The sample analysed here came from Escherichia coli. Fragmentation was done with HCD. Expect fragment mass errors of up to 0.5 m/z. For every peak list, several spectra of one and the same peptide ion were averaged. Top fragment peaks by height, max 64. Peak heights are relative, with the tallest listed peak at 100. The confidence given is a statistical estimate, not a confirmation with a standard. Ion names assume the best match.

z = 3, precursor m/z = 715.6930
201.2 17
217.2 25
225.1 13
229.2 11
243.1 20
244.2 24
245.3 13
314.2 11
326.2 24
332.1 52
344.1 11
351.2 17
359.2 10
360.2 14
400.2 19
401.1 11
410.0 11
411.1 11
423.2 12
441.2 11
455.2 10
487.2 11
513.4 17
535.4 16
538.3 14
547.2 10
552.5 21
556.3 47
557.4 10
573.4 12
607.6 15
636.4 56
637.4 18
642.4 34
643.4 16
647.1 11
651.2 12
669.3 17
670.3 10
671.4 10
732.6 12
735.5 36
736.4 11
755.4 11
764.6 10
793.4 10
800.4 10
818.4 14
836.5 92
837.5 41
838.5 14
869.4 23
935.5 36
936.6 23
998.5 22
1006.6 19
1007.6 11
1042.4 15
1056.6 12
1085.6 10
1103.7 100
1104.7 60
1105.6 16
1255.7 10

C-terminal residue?
Arginine, written R.

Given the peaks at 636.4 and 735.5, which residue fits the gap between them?
The peaks are 99.1 apart, matching valine (V) with residue mass 99.1.

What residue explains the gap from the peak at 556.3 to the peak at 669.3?
Observed 113.0, residue mass 113.1, matched to leucine or isoleucine (L/I).

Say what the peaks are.
535.4: y4 | 636.4: y5 +T | 735.5: y6 +V | 836.5: y7 +T | 935.5: y8 +V | 1006.6: y9 +A | 1103.7: y10 +P | 552.5: y10^2+ | 225.1: b2 +Q[Gln->pyro-Glu]I | 326.2: b3 +T | 441.2: b4 +D | 556.3: b5 +D | 669.3: b6 +L | 800.4: b7 +M | 1042.4: b9 +NQ | 755.4: b14^2+ | 1085.6: y10-18 | 423.2: b4-18 | 538.3: b5-18 | 557.4: b5 M+1 | 637.4: y5 M+1 | 736.4: y6 M+1 | 837.5: y7 M+1 | 1007.6: y9 M+1 | 1104.7: y10 M+1

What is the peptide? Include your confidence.
Q[Gln->pyro-Glu]ITDDLMNQPAVTVTNFVR
Match confidence: 99%

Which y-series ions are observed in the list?
y4, y5, y6, y7, y8, y9 and y10.

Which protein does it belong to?
Soluble lytic murein transglycosylase (slt, P0AGC3), residues 72 to 90.